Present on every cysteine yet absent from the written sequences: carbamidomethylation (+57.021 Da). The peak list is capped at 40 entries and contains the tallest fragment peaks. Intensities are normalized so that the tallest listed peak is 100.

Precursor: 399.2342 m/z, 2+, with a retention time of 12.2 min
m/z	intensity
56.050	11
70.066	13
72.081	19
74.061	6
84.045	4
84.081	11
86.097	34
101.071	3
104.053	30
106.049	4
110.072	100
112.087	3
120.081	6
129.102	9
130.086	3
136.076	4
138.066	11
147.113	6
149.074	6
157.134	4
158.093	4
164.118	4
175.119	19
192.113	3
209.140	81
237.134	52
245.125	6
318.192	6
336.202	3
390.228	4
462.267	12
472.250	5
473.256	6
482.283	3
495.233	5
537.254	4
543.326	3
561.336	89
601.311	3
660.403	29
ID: HVVTVSR
Reliability: near certain, 99%
Alternative assignments: none found
Modified residues: none | Calculated mass: 796.4555 Da | Backbone bonds with an ion: 4 of 6 | Stretches of unproven order: T4-S6
Matched peaks: y1 at 175.119, y4 at 462.267, y5 at 561.336, y6 at 660.403, b2 at 237.134, b3 at 336.202, y1-17 at 158.093, y2-17 at 245.125, y5-18 at 543.326, b3-18 at 318.192, a2 at 209.140, precursor-18^2 at 390.228, imm(V) at 72.081, imm(T) at 74.061, imm(H) at 110.072, imm(R-17) at 112.087

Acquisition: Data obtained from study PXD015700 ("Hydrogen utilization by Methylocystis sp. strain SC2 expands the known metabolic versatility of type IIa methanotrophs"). Sample source (organism): Methylocystis hydrogenophila. Experimental condition: strain: SC2; material: cells. The digestion used trypsin. Spectrometer: Q Exactive.